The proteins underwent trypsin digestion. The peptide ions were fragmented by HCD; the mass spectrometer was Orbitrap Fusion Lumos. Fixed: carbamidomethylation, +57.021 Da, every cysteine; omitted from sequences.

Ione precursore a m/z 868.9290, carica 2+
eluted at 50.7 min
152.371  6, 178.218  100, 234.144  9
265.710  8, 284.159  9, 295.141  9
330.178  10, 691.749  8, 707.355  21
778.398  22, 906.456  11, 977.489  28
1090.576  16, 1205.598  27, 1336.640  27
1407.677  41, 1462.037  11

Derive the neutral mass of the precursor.
1735.843 Da, obtained as 2 × (m/z − 1.00728).

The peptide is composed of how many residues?
A total of 16 residues.

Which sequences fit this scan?
SK[+114.0429]AMDLAQAGSTVESK
Match confidence: confident

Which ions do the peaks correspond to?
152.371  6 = ?, 178.218  100 = ?, 234.144  9 = y2+
265.710  8 = ?, 284.159  9 = ?, 295.141  9 = ?
330.178  10 = b2+, 691.749  8 = ?, 707.355  21 = y7+
778.398  22 = y8+, 906.456  11 = y9+, 977.489  28 = y10+
1090.576  16 = y11+, 1205.598  27 = y12+, 1336.640  27 = y13+
1407.677  41 = y14+, 1462.037  11 = ?

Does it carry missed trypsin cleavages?
The peptide contains none.